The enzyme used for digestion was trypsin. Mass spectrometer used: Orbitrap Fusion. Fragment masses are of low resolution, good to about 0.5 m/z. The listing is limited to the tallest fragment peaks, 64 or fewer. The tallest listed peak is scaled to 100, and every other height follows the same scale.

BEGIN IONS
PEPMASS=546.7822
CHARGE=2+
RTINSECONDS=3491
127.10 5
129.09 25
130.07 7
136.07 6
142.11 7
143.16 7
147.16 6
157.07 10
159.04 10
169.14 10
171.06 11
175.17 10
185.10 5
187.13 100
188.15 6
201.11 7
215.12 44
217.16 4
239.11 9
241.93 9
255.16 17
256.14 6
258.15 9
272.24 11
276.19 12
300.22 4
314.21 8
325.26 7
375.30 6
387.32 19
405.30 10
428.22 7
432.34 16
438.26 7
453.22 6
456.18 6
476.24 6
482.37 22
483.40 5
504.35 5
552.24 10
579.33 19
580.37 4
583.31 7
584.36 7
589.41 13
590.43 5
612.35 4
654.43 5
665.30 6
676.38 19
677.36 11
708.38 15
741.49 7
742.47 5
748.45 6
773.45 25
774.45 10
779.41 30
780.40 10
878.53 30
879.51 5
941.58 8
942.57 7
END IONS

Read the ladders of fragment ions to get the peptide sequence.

In neutral form, the 2+ precursor at m/z 546.7822 has a mass of 1091.550 Da.

y ions read from the C-terminal end; the starting point is water plus a proton (19.018):
y1 147.16: +128.14 = K/Q
y2 276.19: +129.03 = E
y3 375.30: +99.11 = V
y4 432.34: +57.04 = G
y5 579.33: +146.99 = F
y6 708.38: +129.05 = E
y7 779.41: +71.03 = A
y8 878.53: +99.12 = V
What is left from the last y ion to MH+: 214.03 = a gap (could be D + V, or L/I + T, in either order)

b ladder, starting at 1.007 for a proton, read from the N-terminus:
b2 215.12: +214.11 = a gap (could be D + V, or L/I + T, in either order)
b3 314.21: +99.09 = V

Combined: (214.11 Da)VAEFGVE(K/Q). These steps give only the mass of each gap.

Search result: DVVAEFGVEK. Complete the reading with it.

214.11 = DV (calculated 214.095)
Whole peptide: calculated 1091.550 Da, measured 1091.550.

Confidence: 99%
Fragment annotation: 129.09 is y1-H2O, 147.16 is y1, 187.13 is a2, 215.12 is b2, 258.15 is y2-H2O, 276.19 is y2, 314.21 is b3, 375.30 is y3, 432.34 is y4, 579.33 is y5, 580.37 is y5 M+1, 708.38 is y6, 779.41 is y7, 780.40 is y7 M+1, 878.53 is y8, 879.51 is y8 M+1